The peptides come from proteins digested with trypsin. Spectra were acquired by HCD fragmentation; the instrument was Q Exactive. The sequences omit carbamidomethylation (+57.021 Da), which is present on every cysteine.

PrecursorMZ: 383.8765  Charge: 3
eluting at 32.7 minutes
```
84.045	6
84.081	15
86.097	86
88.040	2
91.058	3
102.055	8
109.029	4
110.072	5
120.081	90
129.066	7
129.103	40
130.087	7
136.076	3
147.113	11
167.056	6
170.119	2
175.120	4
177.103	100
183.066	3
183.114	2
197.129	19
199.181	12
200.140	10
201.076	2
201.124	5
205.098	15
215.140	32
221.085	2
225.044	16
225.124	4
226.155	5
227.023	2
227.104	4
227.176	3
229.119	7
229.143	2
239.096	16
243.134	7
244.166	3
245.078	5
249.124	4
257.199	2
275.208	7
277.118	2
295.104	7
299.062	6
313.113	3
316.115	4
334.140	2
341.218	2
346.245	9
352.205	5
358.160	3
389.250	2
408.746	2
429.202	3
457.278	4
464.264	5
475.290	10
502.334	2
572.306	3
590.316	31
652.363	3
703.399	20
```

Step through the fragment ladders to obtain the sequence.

The precursor's neutral mass is 1148.608 Da, given m/z 383.8765 and charge 3+.

Reading from the C-terminal end, the y series starts at water plus a proton (19.018):
y1 147.113: +128.095 = K
y2 275.208: +128.095 = K
y3 346.245: +71.037 = A
y4 475.290: +129.045 = E
y5 590.316: +115.026 = D
y6 703.399: +113.083 = L/I
Gap between the last y ion and the whole peptide (MH+): 446.22 = a gap (residues unknown)

b series (read from the N-terminus; start 1.007, a proton):
b2 205.098: +204.091 = maybe F + G; order not shown
b3 334.140: +129.042 = E

Given the precursor mass, the b ion at 334.140 and the y ion at 703.399 break bonds that are 113.08 apart: L/I

The steps fix {204.091}ELLDEAKK, where a mass stands for residues that they leave open. Any L could be I.

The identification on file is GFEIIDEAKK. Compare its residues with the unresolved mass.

204.091: GF, 204.090 by calculation
The peptide's calculated mass is 1148.608 Da.

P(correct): 99%
Assigned peaks: 84.045 (immonium E-18) | 84.081 (immonium K-17) | 86.097 (immonium L/I) | 88.040 (immonium D) | 102.055 (immonium E) | 120.081 (immonium F) | 129.103 (y1-18) | 130.087 (y1-17) | 147.113 (y1) | 177.103 (a2) | 199.181 (internal II-28) | 200.140 (internal AK) | 201.124 (internal ID-28) | 205.098 (b2) | 215.140 (internal EI-28) | 225.124 (internal EI-18) | 227.176 (internal II) | 229.119 (internal ID) | 229.143 (y4-18(2+)) | 243.134 (internal EI) | 245.078 (internal DE) | 249.124 (internal FE-28) | 257.199 (y2-18) | 275.208 (y2) | 277.118 (internal FE) | 316.115 (internal DEA) | 334.140 (b3) | 346.245 (y3) | 352.205 (y6(2+)) | 358.160 (internal IDE) | 408.746 (y7(2+)) | 429.202 (internal IDEA) | 457.278 (y4-18) | 464.264 (y8-18(2+)) | 475.290 (y4) | 572.306 (y5-18) | 590.316 (y5) | 703.399 (y6)